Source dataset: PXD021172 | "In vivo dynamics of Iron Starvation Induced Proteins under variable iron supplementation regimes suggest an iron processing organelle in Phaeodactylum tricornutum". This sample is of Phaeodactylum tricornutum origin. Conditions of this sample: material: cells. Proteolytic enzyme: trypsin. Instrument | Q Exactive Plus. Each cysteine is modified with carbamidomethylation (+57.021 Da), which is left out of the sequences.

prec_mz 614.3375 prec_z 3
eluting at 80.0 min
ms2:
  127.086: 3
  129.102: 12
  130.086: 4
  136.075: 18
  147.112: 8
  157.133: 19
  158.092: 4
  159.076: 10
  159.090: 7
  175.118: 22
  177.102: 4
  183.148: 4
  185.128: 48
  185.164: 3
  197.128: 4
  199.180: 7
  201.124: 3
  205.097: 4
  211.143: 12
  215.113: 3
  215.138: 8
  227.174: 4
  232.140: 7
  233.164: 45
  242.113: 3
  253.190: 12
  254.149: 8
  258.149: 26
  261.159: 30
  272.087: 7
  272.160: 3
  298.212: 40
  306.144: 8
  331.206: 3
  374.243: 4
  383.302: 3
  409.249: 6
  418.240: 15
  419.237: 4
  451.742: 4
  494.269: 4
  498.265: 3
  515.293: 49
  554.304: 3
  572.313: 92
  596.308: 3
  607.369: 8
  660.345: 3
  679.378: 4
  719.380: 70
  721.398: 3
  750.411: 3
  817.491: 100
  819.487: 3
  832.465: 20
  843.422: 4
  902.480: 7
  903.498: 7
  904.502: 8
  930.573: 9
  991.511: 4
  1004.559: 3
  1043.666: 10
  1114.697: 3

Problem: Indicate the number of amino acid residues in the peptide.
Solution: Number of residues: 18.

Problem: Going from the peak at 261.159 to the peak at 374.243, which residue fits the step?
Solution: A difference of 113.084 is observed; it matches leucine or isoleucine (L/I), residue mass 113.084.

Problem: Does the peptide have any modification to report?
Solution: No modification to report.

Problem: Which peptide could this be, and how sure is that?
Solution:
1. LFLTGFASTALFGPSVGR (high, 99%)

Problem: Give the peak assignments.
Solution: 175.118 = y1 | 232.140 = y2 | 331.206 = y3 | 418.240 = y4 | 515.293 = y5 | 258.149 = y5^2 | 572.313 = y6 | 719.380 = y7 | 832.465 = y8 | 903.498 = y9 | 261.159 = b2 | 374.243 = b3 | 679.378 = b6 | 750.411 = b7 | 158.092 = y1-NH3 | 215.113 = y2-NH3 | 498.265 = y5-NH3 | 554.304 = y6-H2O | 494.269 = y10-NH3^2 | 233.164 = a2 | 157.133 = int. AL-CO | 159.076 = int. TG | 177.102 = int. GF-CO | 185.128 = int. AL | 197.128 = int. LT-H2O | 205.097 = int. GF | 215.138 = int. LT | 242.113 = int. GPS | 254.149 = int. LTG-H2O | 272.160 = int. LTG | 306.144 = int. TGF

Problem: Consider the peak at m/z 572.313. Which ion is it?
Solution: m/z 572.313 is y6: the last 6 residues (GPSVGR), charge 1+.